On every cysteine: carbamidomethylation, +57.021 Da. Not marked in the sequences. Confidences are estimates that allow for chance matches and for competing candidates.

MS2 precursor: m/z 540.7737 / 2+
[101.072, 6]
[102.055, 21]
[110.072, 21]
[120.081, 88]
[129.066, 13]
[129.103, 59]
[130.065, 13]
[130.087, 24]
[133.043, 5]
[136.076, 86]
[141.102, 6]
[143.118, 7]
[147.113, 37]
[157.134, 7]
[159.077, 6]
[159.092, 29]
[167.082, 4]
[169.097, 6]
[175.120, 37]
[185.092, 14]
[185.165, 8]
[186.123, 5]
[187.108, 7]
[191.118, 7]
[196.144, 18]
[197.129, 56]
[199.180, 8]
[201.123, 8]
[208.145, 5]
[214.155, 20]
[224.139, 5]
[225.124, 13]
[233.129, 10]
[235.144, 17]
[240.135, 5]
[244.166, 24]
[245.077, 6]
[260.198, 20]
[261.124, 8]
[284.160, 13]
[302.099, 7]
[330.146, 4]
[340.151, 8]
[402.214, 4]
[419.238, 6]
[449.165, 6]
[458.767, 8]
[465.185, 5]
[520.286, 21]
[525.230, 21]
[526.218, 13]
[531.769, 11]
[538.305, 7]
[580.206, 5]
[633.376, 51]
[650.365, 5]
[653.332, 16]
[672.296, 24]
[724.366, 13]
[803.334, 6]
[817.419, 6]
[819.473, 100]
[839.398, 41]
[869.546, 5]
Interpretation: QIDADFMLK [99%]
Mods: none
Chemical formula: C48H77N11O15S
Calculated mass: 1079.5321 Da
Explained intensity: 39%
Bond coverage: 6 of 8
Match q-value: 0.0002
Organism: Trypanosoma brucei
Measured neutral mass: 1079.533 Da
Annotation: 147.113 -> y1 | 260.198 -> y2 | 538.305 -> y4 | 653.332 -> y5 | 724.366 -> y6 | 839.398 -> y7 | 129.103 -> y1-H2O | 130.087 -> y1-NH3 | 224.139 -> b2-H2O | 225.124 -> b2-NH3 | 340.151 -> b3-NH3 | 525.230 -> b5-H2O | 526.218 -> b5-NH3 | 672.296 -> b6-H2O | 803.334 -> b7-H2O | 101.072 -> a1 | 214.155 -> a2 | 531.769 -> parent-H2O^2+ | 302.099 -> internal DAD | 449.165 -> internal DADF | 120.081 -> Imm-F

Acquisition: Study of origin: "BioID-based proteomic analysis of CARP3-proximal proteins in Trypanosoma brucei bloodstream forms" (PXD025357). The sample was taken from Trypanosoma brucei. Sample conditions: material: cells; time: bloodstream form. Digest: trypsin. MS/MS acquired on Q Exactive. Peaks come from MaxQuant's processed lists, in which most multiply charged fragments are given as 1+.